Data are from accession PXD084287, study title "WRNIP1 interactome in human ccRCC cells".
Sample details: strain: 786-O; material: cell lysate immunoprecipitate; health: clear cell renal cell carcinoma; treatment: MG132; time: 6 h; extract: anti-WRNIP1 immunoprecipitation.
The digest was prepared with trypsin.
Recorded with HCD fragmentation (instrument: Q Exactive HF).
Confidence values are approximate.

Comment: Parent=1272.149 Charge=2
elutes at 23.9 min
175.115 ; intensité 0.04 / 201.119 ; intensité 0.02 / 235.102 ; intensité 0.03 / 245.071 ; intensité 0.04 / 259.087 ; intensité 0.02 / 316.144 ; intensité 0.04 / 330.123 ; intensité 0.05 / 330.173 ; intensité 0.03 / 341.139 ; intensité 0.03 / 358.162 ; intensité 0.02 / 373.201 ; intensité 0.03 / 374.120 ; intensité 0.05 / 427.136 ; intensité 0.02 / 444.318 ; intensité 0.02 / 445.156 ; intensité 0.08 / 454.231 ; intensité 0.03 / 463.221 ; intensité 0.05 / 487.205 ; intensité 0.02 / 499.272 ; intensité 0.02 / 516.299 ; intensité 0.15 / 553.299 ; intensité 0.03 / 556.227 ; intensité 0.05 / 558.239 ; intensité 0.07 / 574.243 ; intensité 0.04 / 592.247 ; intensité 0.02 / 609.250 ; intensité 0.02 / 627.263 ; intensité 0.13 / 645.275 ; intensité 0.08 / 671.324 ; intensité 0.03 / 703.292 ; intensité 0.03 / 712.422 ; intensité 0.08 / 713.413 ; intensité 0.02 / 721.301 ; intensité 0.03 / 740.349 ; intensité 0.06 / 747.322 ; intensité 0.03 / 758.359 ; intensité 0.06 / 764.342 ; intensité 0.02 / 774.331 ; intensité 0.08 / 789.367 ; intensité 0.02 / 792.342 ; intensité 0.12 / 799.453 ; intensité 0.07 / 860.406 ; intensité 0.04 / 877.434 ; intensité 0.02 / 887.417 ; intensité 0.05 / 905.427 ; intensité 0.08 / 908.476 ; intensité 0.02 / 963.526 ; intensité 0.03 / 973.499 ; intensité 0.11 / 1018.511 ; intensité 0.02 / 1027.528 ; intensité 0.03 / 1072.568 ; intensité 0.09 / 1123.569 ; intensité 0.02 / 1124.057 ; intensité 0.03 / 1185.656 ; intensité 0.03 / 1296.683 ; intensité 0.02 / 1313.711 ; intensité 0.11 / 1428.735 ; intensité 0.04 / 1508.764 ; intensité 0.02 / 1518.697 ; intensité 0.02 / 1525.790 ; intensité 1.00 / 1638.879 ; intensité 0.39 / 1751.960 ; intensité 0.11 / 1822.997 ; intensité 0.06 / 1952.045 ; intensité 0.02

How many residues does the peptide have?
The peptide has 22 residues.

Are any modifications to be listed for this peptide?
Yes. Reportable: propionamide on C15.

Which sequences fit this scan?
* FSLDEEAILPDQIVC[Propionamide]SPVPMLR (high)

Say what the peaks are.
1525.790 = y13, 1638.879 = y14, 516.299 = y4, 792.342 = b7, 1313.711 = y11, 1751.960 = y15, 973.499 = y8, 1072.568 = y9, 445.156 = int DEEA, 774.331 = b7-H2O, 905.427 = b8, 712.422 = y6, 799.453 = y7, 1822.997 = y16, 374.120 = int DEE, 463.221 = b4, 887.417 = b8-H2O, 1428.735 = y12, 454.231 = int LPDQ, 1185.656 = y10, 703.292 = b6-H2O, 721.301 = b6, 553.299 = int PDQIV, 499.272 = y4-NH3, 877.434 = a8, 1296.683 = y11-NH3, 1508.764 = y13-NH3, 1018.511 = b9, 1952.045 = y17, 487.205 = int LDEE, 358.162 = int LDE